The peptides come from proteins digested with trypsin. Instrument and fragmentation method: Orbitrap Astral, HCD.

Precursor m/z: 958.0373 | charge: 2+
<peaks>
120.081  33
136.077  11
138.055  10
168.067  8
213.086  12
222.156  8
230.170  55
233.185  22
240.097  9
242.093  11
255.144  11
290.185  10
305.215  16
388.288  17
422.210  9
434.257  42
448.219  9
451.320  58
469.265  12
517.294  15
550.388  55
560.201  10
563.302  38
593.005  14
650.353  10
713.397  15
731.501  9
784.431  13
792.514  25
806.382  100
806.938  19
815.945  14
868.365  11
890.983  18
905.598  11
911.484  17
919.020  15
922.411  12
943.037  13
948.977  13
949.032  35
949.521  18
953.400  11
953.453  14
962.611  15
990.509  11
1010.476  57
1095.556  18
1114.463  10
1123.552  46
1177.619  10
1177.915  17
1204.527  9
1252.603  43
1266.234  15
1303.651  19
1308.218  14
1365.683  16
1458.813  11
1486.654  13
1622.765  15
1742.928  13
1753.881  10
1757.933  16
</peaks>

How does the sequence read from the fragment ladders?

For the precursor at m/z 958.0373 in charge state 2+, the neutral mass is 1914.060 Da.

y series, C-terminal residue first, counted from water plus a proton (19.018):
y1 451.320: +432.302 = K(+304.21)
y2 550.388: +99.068 = V
y4 792.514: +242.126 = a gap, perhaps E + L/I
y5 905.598: +113.084 = L/I
y6 962.611: +57.013 = G
Intact peptide (MH+) less the final y ion: 952.46 = residues left unassigned

The b-ion series, read from the N-terminus, with a start of 1.007 (one proton):
b1 434.257: +433.250 = E with the terminal +304.21
b2 563.302: +129.045 = E
b4 806.382: +243.080 = a gap, perhaps D + Q, or E + N
b5 953.453: +147.071 = F
b6 1010.476: +57.023 = G
b7 1123.552: +113.076 = L/I
b8 1252.603: +129.051 = E
b9 1365.683: +113.080 = L/I
Final b -> MH+ less water: 531.37 = a gap, perhaps K(+304.21) + V

Sequence with mass gaps: [+304.2071]-EE{243.080}FGLELVK[+304.2071]. L = Leu or Ile.

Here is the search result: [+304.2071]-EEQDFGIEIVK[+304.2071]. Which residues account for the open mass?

243.080 = QD (calculated 243.086)
The peptide's calculated mass is 1914.060 Da.

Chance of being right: 0.99
Peak assignments: immonium F (120.081), whole tag (305.215), b1 (434.257), y1 (451.320), y2 (550.388), b2 (563.302), y4 (792.514), b4 (806.382), y5 (905.598), precursor-H2O++ (949.032), precursor-NH3++ (949.521), b5 (953.453), y6 (962.611), b6 (1010.476), a7 (1095.556), b7 (1123.552), b8 (1252.603), b9 (1365.683)